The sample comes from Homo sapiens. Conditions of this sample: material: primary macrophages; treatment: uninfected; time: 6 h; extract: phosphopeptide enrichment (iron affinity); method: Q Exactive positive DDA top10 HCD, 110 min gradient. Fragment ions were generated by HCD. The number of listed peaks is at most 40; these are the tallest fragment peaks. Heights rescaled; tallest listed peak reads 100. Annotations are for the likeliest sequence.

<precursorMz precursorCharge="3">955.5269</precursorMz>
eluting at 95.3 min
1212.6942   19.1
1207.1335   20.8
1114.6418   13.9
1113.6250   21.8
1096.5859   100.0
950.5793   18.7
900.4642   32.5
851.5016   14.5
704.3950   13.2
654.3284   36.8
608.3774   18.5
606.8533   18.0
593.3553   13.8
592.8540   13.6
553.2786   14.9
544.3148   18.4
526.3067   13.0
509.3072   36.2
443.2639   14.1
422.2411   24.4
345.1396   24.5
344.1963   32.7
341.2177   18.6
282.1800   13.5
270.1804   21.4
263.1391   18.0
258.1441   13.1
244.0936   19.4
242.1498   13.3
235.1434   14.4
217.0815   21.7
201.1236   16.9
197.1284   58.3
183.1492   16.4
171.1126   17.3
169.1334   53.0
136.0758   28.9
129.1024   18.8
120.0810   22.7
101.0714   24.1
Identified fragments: 422.2411: y3+; 553.2786: y4+; 654.3284: y5+; 900.4642: y7+; 1096.5859: y9+; 197.1284: b2+; 509.3072: b5+; 608.3774: b6+; 851.5016: b8+; 950.5793: b9+; 1113.6250: b10+; 1212.6942: b11+; 606.8533: b11++; 129.1024: y1-H2O+; 258.1441: y2-NH3+; 169.1334: a2+; 201.1236: internal VT; 217.0815: internal TD; 235.1434: internal VY-CO; 242.1498: internal QI; 244.0936: internal DQ; 263.1391: internal VY; 282.1800: internal PIA; 344.1963: internal PVF; 345.1396: internal TDQ; 443.2639: internal PVFV; 544.3148: internal PVFVT; 101.0714: immonium Q; 120.0810: immonium F; 136.0758: immonium Y
Proposed peptide: VPIAQVKDVYVVTDQIPVFVTMFQK
How sure: confident, 99%
Modifications: none | Chemical formula: C135H214N30O36S | Protein match: Transmembrane glycoprotein NMB (GPNMB, Q14956) | Protein's organism: Homo sapiens | Neutral mass: 2863.559 Da | Residues whose order the peaks leave open: V1-P2, I3-Q5, K7-D8, V12-I16, P17-V18, F19-V20, F23-K25